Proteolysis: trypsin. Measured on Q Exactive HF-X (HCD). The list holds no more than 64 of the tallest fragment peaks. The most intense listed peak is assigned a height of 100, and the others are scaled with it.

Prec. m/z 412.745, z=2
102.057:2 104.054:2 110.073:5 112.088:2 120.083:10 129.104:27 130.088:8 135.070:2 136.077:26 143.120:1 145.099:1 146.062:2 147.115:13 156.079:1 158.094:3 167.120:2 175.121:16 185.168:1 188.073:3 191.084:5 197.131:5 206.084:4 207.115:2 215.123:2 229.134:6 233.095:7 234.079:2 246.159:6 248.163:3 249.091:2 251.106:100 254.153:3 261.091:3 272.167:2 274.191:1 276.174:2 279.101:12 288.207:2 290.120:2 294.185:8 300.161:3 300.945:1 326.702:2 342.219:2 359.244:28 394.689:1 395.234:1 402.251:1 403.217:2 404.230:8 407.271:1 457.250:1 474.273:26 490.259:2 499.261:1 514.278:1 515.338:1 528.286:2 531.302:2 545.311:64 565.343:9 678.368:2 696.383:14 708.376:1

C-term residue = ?
Lysine, written K.

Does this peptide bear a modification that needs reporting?
No reportable modification.

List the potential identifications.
{"KMGTLFK": "confident"}

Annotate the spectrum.
m/z 129.104: y1-H2O
m/z 696.383: y6
m/z 147.115: y1
m/z 120.083: F immonium
m/z 565.343: y5
m/z 130.088: y1-NH3
m/z 404.230: prec-NH3++
m/z 294.185: y2
m/z 678.368: b6
m/z 104.054: M immonium
m/z 276.174: y2-H2O
m/z 531.302: b5
m/z 407.271: y3
m/z 514.278: b5-NH3
Further peaks fit a co-eluting peptide: DYADIAR [z=2] - y1 175.121, y2 246.159, b2 279.101, y3 359.244, y4 474.273, y5 545.311, y6 708.376